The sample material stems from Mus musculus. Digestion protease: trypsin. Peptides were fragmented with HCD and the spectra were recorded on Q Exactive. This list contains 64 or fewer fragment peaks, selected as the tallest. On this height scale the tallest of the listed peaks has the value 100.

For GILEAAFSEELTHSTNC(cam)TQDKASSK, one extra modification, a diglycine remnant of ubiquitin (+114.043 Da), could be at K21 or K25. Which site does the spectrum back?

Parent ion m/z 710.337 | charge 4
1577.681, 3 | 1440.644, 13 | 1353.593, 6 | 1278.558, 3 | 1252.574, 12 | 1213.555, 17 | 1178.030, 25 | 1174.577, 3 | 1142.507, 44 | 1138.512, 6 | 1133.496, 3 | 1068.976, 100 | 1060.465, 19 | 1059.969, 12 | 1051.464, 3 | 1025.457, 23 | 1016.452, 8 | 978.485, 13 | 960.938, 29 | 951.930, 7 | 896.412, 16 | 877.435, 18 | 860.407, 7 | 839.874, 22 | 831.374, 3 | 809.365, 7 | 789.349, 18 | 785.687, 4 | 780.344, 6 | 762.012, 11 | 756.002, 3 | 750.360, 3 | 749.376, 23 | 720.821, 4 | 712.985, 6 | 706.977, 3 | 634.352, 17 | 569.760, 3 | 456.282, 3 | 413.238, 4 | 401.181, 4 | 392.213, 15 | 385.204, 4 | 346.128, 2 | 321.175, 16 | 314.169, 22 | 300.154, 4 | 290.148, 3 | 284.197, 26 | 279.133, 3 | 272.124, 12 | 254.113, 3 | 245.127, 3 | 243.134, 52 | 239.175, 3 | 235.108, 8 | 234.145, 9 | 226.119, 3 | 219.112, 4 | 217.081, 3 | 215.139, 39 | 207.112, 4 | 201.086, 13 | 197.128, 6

A fit to y(2) at 234.145, y(3) at 321.175 and y(4) at 392.213 is obtained with K21 and not with K25. Site = K21; peptide = GILEAAFSEELTHSTNC(cam)TQDK(gg)ASSK.

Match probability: 99%
Interpreted peaks:
- y(18)^2, 1068.976
- int. LE, 243.134
- y(19)^2, 1142.507
- int. LT, 215.139
- y(16)^2, 960.938
- b(3), 284.197
- y(20)^2, 1178.030
- y(6), 749.376
- y(17)^2, 1025.457
- int. LEA, 314.169
- y(14)^2, 839.874
- y(18)-17^2, 1060.465
- y(7), 877.435
- y(13)^2, 789.349
- y(5), 634.352
- y(21)^2, 1213.555
- y(15)^2, 896.412
- y(3), 321.175
- y(4), 392.213
- y(12), 1440.644
- y(8), 978.485
- int. EA, 201.086
- y(18)-18^2, 1059.969
- int. EAA, 272.124
- y(19)^3, 762.012
- y(2), 234.145
- y(17)-18^2, 1016.452
- int. FS, 235.108
- y(7)-17, 860.407
- y(16)-18^2, 951.930
- y(21)^3, 809.365
- y(18)^3, 712.985
- y(11), 1353.593
- y(13)-18^2, 780.344
- y(9), 1138.512
- int. LT-18, 197.128
- int. FS-28, 207.112
- int. AF, 219.112
- b(4), 413.238
- int. LEAA, 385.204
- y(20)^3, 785.687
- y(12)^2, 720.821
- y(19)-18^2, 1133.496
- y(13), 1577.681
- y(9)^2, 569.760
- int. AAF, 290.148
- int. SE, 217.081
- int. EAA-18, 254.113